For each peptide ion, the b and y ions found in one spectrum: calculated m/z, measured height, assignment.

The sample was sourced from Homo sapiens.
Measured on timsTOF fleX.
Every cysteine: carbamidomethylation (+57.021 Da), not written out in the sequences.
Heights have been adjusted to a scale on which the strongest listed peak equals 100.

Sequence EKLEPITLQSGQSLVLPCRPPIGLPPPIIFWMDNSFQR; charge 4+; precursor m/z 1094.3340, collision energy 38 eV
<peaks>
MZ 868.99 I 32 label b16++
MZ 874.43 I 100 label y14++
MZ 897.39 I 63 label y7+
MZ 959.49 I 86 label y16++
MZ 1075.59 I 62 label b19++
MZ 1083.47 I 84 label y8+
MZ 1314.23 I 71 label b24++
</peaks>

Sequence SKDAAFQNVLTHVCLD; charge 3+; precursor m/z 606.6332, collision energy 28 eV
<peaks>
MZ 643.29 I 65 label y5+
MZ 842.93 I 100 label b15++
MZ 857.42 I 81 label y7+
MZ 862.41 I 18 label b8+
MZ 956.49 I 68 label y8+
MZ 961.47 I 46 label b9+
MZ 1070.53 I 18 label y9+
</peaks>

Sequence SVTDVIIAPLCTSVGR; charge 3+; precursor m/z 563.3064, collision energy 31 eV
<peaks>
MZ 615.33 I 42 label b6+
MZ 751.41 I 61 label y14++
MZ 799.46 I 33 label b8+
MZ 889.46 I 48 label y8+
MZ 896.51 I 38 label b9+
MZ 960.49 I 100 label y9+
MZ 1073.58 I 16 label y10+
</peaks>

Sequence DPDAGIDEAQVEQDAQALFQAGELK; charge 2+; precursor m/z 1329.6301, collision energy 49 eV
<peaks>
MZ 813.33 I 63 label b8+
MZ 884.36 I 80 label b9+
MZ 905.51 I 54 label y8+
MZ 976.55 I 100 label y9+
MZ 1012.42 I 95 label b10+
MZ 1111.49 I 93 label b11+
</peaks>

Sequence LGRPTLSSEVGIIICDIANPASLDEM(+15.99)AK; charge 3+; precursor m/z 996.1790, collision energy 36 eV
<peaks>
MZ 880.41 I 44 label y8+
MZ 913.00 I 75 label b17++
MZ 941.51 I 82 label b9+
MZ 948.52 I 95 label b18++
MZ 973.98 I 100 label y18++
MZ 977.46 I 99 label y9+
MZ 1005.54 I 35 label b19++
MZ 1023.52 I 40 label y19++
MZ 1040.57 I 47 label b10+
MZ 1089.58 I 49 label b21++
MZ 1091.50 I 62 label y10+
MZ 1097.59 I 99 label b11+
MZ 1133.10 I 81 label b22++
MZ 1162.54 I 95 label y11+
</peaks>

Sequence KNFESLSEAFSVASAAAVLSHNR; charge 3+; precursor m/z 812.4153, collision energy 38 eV
<peaks>
MZ 855.92 I 29 label b17++
MZ 858.94 I 60 label y17++
MZ 867.48 I 32 label y8+
MZ 905.45 I 63 label b18++
MZ 935.45 I 24 label b8+
MZ 938.52 I 74 label y9+
MZ 958.99 I 34 label y19++
MZ 1006.48 I 100 label b9+
MZ 1023.52 I 83 label y20++
MZ 1025.55 I 68 label y10+
MZ 1074.04 I 69 label b21++
MZ 1096.59 I 63 label y11+
MZ 1097.05 I 29 label y21++
MZ 1154.07 I 78 label y22++
</peaks>